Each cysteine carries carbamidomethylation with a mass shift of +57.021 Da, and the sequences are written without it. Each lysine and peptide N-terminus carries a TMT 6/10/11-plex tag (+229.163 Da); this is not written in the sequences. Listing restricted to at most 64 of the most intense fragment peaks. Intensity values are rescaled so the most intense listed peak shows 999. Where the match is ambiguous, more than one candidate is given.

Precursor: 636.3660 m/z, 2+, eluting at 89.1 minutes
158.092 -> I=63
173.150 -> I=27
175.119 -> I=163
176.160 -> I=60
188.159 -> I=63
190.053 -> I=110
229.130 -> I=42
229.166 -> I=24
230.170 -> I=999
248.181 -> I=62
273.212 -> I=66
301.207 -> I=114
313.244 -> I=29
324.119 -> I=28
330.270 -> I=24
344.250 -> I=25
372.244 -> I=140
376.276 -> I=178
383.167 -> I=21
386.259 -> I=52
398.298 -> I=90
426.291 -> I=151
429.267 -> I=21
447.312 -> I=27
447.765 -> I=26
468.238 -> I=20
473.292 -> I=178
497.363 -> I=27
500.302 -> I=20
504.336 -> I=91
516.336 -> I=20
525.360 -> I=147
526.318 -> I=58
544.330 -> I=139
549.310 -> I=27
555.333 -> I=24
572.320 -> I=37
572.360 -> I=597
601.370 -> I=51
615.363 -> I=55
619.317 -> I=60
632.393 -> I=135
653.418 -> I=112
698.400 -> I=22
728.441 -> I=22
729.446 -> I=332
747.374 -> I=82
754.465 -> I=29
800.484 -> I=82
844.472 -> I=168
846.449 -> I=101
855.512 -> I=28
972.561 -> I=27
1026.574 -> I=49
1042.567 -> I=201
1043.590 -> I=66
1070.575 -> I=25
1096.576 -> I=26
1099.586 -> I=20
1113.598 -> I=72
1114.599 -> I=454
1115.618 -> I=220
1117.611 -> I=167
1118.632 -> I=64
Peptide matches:
#1 PVVQTTGNAR, very high
Modified residues: only the fixed ones
Error: -1.7 ppm
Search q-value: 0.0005
Species: Homo sapiens
Observed mass: 1270.717 Da
Ions assigned: tag ion (230.170), y1+ (175.119), b2+ (426.291), b3+ (525.360), b4+ (653.418), y8+ (846.449), a2+ (398.298), y7+ (747.374), y1-NH3+ (158.092), y6+ (619.317), b8+ (1026.574), y2-NH3+ (229.130), b5+ (754.465), b6+ (855.512), a3+ (497.363)

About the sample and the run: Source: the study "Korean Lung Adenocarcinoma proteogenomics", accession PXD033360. The analysed material came from Homo sapiens. Recorded for this sample: material: lung tissue; clinical group: never-smoker lung adenocarcinoma without EGFR or ALK alteration; extract: tryptic peptides, high-pH reversed-phase fraction, global proteome; fraction: 22. Enzymatic digestion was performed using trypsin. Instrument and fragmentation method: Q Exactive, HCD.